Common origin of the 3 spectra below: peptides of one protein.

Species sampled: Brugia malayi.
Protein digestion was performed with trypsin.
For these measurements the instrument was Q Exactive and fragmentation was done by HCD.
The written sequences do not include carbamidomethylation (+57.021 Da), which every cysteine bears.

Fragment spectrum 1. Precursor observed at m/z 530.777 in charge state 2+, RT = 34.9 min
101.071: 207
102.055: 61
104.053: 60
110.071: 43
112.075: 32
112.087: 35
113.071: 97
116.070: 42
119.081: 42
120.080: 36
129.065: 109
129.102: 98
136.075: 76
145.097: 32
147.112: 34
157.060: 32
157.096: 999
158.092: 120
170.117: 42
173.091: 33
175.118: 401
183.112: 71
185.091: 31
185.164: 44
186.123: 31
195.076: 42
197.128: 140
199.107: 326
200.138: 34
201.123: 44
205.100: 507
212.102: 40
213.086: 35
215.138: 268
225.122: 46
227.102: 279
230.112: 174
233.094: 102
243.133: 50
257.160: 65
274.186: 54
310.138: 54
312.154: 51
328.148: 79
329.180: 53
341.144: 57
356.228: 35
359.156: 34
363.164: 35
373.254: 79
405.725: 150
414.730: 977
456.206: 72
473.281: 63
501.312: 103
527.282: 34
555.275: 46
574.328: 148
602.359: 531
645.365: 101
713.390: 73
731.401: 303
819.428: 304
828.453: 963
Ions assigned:
- 175.118: y(1)
- 274.186: y(2)
- 373.254: y(3)
- 501.312: y(4)
- 602.359: y(5)
- 731.401: y(6)
- 828.453: y(7)
- 414.730: y(7)++
- 233.094: b(2)
- 158.092: y(1)-NH3
- 257.160: y(2)-NH3
- 356.228: y(3)-NH3
- 713.390: y(6)-H2O
- 405.725: y(7)-H2O++
- 205.100: a(2)
- 199.107: int PE-CO
- 212.102: int TQ-H2O
- 227.102: int PE
- 230.112: int TQ
- 310.138: int PET-H2O
- 328.148: int PET
- 329.180: int TQV
- 341.144: int ETQ-H2O
- 359.156: int ETQ
- 456.206: int PETQ
- 555.275: int PETQV
- 101.071: imm(Q)
- 102.055: imm(E)
- 104.053: imm(M)
- 112.087: imm(R-NH3)
Candidate sequences:
- TMPETQVVR, probability 99%

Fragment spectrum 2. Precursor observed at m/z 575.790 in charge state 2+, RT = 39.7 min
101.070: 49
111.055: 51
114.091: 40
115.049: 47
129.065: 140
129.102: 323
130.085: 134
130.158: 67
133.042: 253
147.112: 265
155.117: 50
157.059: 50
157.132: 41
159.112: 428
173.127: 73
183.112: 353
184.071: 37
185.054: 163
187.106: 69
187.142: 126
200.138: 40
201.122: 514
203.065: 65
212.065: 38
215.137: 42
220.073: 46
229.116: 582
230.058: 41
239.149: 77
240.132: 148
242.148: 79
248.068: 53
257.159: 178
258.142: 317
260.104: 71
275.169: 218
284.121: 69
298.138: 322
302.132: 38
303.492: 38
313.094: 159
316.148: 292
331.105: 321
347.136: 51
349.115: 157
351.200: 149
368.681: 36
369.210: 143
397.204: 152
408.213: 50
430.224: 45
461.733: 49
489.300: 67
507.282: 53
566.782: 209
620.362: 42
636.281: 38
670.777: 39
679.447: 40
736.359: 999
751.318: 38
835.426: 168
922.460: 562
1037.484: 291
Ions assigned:
- 147.112: y(1)
- 275.169: y(2)
- 489.300: y(4)
- 736.359: y(6)
- 368.681: y(6)++
- 835.426: y(7)
- 922.460: y(8)
- 461.733: y(8)++
- 1037.484: y(9)
- 229.116: b(2)
- 316.148: b(3)
- 129.102: y(1)-H2O
- 130.085: y(1)-NH3
- 257.159: y(2)-H2O
- 258.142: y(2)-NH3
- 298.138: b(3)-H2O
- 397.204: b(4)-H2O
- 201.122: a(2)
- 566.782: precursor-H2O++
- 159.112: int SV-CO
- 185.054: int DS-H2O
- 187.106: int SV
- 187.142: int TI-CO
- 203.065: int DS
- 215.137: int TI
- 220.073: int CS-CO
- 230.058: int CS-H2O
- 242.148: int IQ
- 248.068: int CS
- 260.104: int VC
- 284.121: int DSV-H2O
- 302.132: int DSV
- 331.105: int CST-H2O
- 347.136: int SVC
- 349.115: int CST
- 430.224: int STIQ
- 101.070: imm(Q)
- 133.042: imm(C(cam))
Candidate sequences:
- LDSVCSTIQK, probability 99%

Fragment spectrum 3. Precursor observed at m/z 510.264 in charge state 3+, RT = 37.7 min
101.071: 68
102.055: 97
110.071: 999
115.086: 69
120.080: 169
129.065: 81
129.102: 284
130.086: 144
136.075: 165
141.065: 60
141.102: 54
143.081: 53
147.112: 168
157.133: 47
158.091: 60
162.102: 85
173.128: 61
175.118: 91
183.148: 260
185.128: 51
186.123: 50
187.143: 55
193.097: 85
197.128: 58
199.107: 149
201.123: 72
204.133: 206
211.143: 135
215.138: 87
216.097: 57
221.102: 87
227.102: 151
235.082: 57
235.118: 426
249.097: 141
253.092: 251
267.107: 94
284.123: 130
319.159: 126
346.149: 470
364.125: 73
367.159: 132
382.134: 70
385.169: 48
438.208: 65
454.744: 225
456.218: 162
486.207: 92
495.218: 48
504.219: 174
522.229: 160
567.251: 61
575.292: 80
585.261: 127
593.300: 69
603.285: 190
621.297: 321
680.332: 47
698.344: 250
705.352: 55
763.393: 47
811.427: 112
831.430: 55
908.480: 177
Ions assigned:
- 147.112: y(1)
- 204.133: y(2)
- 319.159: y(3)
- 456.218: y(4)
- 585.261: y(5)
- 698.344: y(6)
- 811.427: y(7)
- 908.480: y(8)
- 454.744: y(8)++
- 235.118: b(2)
- 522.229: b(5)
- 621.297: b(6)
- 831.430: b(8)
- 129.102: y(1)-H2O
- 130.086: y(1)-NH3
- 186.123: y(2)-H2O
- 438.208: y(4)-H2O
- 567.251: y(5)-H2O
- 680.332: y(6)-H2O
- 346.149: b(3)-H2O
- 504.219: b(5)-H2O
- 603.285: b(6)-H2O
- 593.300: a(6)
- 173.128: int TV-CO
- 183.148: int PL-CO
- 197.128: int VP
- 199.107: int PE-CO
- 201.123: int TV
- 211.143: int PL
- 227.102: int PE
- 249.097: int EH-H2O
- 253.092: int HD
- 267.107: int EH
- 284.123: int PEG
- 364.125: int EHD-H2O
- 382.134: int EHD
- 385.169: int PEGT
- 495.218: int LEHD
- 705.352: int PLLEHD
- 102.055: imm(E)
- 110.071: imm(H)
Candidate sequences:
- HPEGTVPLLEHDGK, probability 99%

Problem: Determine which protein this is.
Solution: Glutathione S-transferase omega (Bm17385, A0A0H5SC56).

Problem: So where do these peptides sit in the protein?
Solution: HPEGTVPLLEHDGK (87-100), LDSVCSTIQK (139-148), TMPETQVVR (229-237).

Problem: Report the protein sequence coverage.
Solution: 33 of its 284 residues (12%).